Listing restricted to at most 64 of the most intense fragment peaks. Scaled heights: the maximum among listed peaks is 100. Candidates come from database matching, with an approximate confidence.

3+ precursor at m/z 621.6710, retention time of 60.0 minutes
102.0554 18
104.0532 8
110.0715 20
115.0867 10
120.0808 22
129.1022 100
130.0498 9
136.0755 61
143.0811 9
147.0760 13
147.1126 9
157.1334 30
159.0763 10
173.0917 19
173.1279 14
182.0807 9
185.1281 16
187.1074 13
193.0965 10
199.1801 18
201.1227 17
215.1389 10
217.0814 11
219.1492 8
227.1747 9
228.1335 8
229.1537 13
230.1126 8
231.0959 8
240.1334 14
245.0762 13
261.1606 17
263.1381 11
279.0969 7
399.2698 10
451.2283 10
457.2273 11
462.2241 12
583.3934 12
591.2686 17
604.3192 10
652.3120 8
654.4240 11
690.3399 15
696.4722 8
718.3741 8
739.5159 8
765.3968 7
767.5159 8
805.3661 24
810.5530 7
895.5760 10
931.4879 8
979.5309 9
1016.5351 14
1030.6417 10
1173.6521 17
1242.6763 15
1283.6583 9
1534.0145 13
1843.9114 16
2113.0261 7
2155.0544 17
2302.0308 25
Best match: ALKKALAAAGYDVEKNNS (90%)
Precursor mass error: +0.7 ppm; Residues whose order the peaks leave open: A1-L2, K3-A7, A9-G10, K15-S18
Matched peaks: {"462.2241": "y4", "591.2686": "y5", "690.3399": "y6", "805.3661": "y7", "185.1281": "b2", "696.4722": "b7", "767.5159": "b8", "895.5760": "b10", "1173.6521": "b12", "157.1334": "a2", "739.5159": "a8", "102.0554": "imm(E)", "136.0755": "imm(Y)"}

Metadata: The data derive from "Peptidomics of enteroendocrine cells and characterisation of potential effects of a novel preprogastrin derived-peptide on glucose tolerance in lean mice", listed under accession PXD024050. Source organism: Mus musculus. Protease treatment was omitted before the peptides were measured. Acquired on Q Exactive.